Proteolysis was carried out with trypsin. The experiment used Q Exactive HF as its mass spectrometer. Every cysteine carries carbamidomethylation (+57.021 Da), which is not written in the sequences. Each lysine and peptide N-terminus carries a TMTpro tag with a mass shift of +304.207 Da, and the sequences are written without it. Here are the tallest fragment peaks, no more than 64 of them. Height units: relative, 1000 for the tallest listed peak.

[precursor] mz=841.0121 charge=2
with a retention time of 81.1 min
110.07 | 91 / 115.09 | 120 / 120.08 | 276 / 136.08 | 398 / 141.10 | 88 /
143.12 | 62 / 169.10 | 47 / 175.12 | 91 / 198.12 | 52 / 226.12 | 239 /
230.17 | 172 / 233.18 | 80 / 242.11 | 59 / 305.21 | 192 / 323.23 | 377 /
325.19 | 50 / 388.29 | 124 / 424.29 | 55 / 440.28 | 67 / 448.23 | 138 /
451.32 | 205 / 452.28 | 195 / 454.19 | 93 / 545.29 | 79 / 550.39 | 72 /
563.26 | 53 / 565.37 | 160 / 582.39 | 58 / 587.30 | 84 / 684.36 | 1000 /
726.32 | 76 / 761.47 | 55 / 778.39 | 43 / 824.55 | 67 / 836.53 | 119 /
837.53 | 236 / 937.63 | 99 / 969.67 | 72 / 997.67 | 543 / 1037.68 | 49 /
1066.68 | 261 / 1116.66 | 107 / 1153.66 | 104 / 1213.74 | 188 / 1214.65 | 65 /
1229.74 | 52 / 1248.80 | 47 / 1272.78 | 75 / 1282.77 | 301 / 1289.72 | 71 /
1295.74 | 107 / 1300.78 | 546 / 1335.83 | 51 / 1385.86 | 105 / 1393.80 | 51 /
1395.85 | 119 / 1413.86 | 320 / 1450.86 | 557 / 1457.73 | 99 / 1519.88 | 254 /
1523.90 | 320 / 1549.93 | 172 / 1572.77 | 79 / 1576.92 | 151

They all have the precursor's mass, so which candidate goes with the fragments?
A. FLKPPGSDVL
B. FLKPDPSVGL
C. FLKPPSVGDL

(A)
b and y ions that find a matching peak: 11 for A, 8 for B and 8 for C.

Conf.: 0.99
Peaks accounted for: 684.36 [y7] | 1450.86 [b8] | 997.67 [b3] | 120.08 [immonium F] | 452.28 [b1] | 305.21 [intact tag] | 1549.93 [b9] | 565.37 [b2] | 1116.66 [y8] | 454.19 [int(PPGSD)] | 587.30 [y6] | 969.67 [a3] | 242.11 [int(PGS)] | 424.29 [a1] | 1229.74 [y9] | 1335.83 [b7] | 1248.80 [b6]